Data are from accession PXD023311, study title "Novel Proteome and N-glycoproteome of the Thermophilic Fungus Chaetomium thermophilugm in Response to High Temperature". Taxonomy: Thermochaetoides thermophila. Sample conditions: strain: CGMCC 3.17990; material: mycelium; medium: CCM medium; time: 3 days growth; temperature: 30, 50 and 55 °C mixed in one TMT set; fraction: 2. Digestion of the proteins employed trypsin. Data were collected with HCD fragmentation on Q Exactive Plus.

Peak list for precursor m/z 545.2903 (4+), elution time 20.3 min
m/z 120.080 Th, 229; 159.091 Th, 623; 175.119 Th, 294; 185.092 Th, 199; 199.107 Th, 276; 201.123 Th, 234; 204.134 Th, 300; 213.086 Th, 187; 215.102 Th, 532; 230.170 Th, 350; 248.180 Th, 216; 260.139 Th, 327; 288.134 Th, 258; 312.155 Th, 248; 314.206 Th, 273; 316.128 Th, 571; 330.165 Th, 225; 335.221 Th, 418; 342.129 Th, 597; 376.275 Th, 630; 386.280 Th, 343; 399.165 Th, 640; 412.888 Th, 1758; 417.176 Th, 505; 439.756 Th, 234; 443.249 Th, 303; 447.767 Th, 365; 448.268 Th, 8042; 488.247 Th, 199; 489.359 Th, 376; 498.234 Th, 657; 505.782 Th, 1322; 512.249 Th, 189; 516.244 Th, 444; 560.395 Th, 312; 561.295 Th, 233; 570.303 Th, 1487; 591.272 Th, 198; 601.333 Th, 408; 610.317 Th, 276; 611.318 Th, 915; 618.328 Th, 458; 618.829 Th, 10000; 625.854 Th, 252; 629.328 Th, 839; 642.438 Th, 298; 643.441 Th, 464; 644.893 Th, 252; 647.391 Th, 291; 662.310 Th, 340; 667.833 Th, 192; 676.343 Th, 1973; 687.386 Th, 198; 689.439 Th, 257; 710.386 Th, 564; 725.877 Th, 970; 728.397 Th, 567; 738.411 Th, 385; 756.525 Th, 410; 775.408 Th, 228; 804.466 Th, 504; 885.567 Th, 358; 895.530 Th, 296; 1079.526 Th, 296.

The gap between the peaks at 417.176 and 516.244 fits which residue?
Observed 99.068, residue mass 99.068, matched to valine (V).

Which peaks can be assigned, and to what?
y1 (175.12) | y3++ (335.22) | y5 (895.53) | y5++ (448.27) | y6++ (505.78) | y7++ (570.30) | y8++ (618.83) | y8+++ (412.89) | y9++ (676.34) | y10++ (725.88) | y11++ (775.41) | b2 (316.13) | b3 (417.18) | b4 (516.24) | b5 (629.33) | b6 (728.40) | y5-NH3++ (439.76) | y7-H2O++ (561.30) | y8-NH3++ (610.32) | y9-NH3++ (667.83) | b3-H2O (399.17) | b4-H2O (498.23) | b5-H2O (611.32) | b6-H2O (710.39) | a2 (288.13) | a4 (488.25) | a5 (601.33) | int(DP-CO) (185.09) | int(TV) (201.12) | int(DP) (213.09) | int(VD) (215.10) | int(VDP) (312.16) | int(TVL) (314.21) | int(ETV) (330.17) | int(DPE) (342.13) | int(ETVL) (443.25) | imm. W (159.09) | cleaved tag (230.17)

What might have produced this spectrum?
WETVLVVDPEDPEHK(+229.16)R 0.98

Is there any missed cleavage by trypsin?
1; cleavage was missed after K15.

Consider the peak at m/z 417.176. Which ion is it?
m/z 417.176 is due to b3, that is, the first 3 residues (WET), charge 1+.

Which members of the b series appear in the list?
b2, b3, b4, b5 and b6.